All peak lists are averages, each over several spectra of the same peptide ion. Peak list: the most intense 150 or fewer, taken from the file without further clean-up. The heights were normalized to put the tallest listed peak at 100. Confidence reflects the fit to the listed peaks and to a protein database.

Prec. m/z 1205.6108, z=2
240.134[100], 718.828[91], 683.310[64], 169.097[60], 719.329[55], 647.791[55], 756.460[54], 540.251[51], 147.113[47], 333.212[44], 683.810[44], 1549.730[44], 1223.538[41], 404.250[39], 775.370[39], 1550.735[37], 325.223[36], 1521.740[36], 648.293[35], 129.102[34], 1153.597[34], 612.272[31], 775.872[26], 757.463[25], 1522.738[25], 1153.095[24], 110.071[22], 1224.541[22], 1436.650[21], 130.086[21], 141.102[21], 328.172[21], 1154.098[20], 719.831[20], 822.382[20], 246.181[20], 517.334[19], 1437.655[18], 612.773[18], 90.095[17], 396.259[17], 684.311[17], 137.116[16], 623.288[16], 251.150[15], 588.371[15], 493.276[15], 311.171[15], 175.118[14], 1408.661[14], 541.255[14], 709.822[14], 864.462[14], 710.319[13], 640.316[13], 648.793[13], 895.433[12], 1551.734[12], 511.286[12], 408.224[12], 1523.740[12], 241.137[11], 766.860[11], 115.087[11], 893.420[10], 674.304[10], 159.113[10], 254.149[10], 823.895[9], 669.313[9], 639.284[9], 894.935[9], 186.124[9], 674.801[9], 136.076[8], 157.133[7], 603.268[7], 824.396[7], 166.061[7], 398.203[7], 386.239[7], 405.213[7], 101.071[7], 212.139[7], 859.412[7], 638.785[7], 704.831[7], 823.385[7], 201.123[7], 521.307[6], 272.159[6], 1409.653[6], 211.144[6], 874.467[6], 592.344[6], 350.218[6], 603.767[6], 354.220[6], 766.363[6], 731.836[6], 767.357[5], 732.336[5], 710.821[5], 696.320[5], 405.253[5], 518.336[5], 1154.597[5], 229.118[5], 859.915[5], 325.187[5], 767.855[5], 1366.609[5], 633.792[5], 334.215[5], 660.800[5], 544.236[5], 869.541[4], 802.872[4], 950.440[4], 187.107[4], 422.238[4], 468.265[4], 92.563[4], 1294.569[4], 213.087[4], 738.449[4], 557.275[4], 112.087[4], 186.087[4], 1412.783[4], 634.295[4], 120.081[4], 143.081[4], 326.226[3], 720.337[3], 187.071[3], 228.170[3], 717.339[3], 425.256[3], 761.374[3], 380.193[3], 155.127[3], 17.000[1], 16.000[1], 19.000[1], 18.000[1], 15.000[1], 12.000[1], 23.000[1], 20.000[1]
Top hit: GGGRPDM(+57.02)AQAGGTDAAALPAALASVK
Estimated probability: 0.80
Lower-ranked matches: GGGRPDMAQAGGTD(+57.02)AAALPAALASVK 0.10
Protein: Alanine--tRNA ligase (alaS, P00957)
Protein's organism: Escherichia coli
Annotated peaks (top candidate):
- internal-PAA, 240.13
- y_8, 756.46
- b_6, 540.25
- y_1, 147.11
- y_3, 333.21
- y_4, 404.25
- y_1-H2O, 129.10
- y_8 isotope, 757.46
- y_1-NH3, 130.09
- b_4, 328.17
- y_2, 246.18
- y_5, 517.33
- y_6, 588.37
- b_6 isotope, 541.26
- internal-PAALAS, 511.29
- internal-PAA isotope, 241.14
- internal-LAS-H2O, 254.15
- y_4-H2O, 386.24
- imm Q, 101.07
- internal-LAS, 272.16
- y_4 isotope, 405.25
- y_5 isotope, 518.34
- y_3 isotope, 334.22
- y_9, 869.54
- y_8-H2O, 738.45
- imm R-NH3, 112.09
- internal-AGG, 186.09
- y_16, 1412.78
- y_2-H2O, 228.17

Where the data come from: Source organism: Escherichia coli. The data were collected using HCD fragmentation.